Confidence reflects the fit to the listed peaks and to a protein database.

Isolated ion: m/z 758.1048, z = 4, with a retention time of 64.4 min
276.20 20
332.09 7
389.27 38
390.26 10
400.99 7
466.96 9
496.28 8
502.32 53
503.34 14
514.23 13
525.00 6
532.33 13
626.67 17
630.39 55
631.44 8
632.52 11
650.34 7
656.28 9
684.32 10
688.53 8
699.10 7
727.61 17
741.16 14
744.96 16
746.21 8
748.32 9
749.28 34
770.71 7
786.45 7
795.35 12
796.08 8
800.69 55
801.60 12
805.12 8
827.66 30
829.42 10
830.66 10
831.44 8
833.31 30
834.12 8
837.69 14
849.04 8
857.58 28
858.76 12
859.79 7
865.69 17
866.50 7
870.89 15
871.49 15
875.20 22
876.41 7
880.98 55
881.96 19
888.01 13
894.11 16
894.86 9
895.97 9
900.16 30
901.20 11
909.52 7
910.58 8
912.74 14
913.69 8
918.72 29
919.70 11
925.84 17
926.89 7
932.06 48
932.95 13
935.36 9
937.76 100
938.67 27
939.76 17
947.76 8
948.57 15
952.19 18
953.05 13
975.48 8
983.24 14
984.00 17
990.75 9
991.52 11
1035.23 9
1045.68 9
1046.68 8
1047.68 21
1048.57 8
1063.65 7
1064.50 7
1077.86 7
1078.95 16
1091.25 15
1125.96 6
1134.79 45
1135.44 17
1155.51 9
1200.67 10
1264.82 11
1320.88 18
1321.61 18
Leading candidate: SMLSLESTTLAAQHC[+71.0371]C[+71.0371]YGDN[+0.9840]MQLITR
Estimated probability: 45%
Could also be: SMLSLESTTLAAQHC[+71.0371]C[+71.0371]YGDNMQLITR as its M+1 isotope (prob. 25%); SMLSLESTTLAAQ[+0.9840]HC[+71.0371]C[+71.0371]YGDNMQLITR (prob. 10%); SMLSLESTTLAAQHC[+71.0371]C[+71.0371]YGDNMQ[+0.9840]LITR (prob. 5%)
Protein match: Isthmin-1 (Ism1, A2ATD1); Species: Mus musculus
Marked peaks (top candidate):
ion	m/z
y2	276.20
b3	332.09
y3	389.27
y3 isotope	390.26
y8²⁺	496.28
y4	502.32
y4 isotope	503.34
y9²⁺	525.00
b5	532.33
y5	630.39
y5 isotope	631.44
b7	748.32
y13²⁺	849.04
y23³⁺	900.16
y24³⁺	937.76
y15²⁺	948.57
y16²⁺	984.00
y8	991.52
y9	1048.57
b10	1063.65
y18²⁺	1091.25
b20-H2O²⁺	1125.96
b20²⁺	1134.79
b21²⁺	1200.67
b22²⁺	1264.82

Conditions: organism=Mus musculus. Recorded for this sample: material: purified recombinant protein (ISM1-His); genotype: recombinant His-tagged Ism1; method: LC-MS, 6220 time-of-flight. Proteins were subjected to digestion with trypsin. Fragmentation mode: CID. Expect fragment mass errors of up to 0.5 m/z.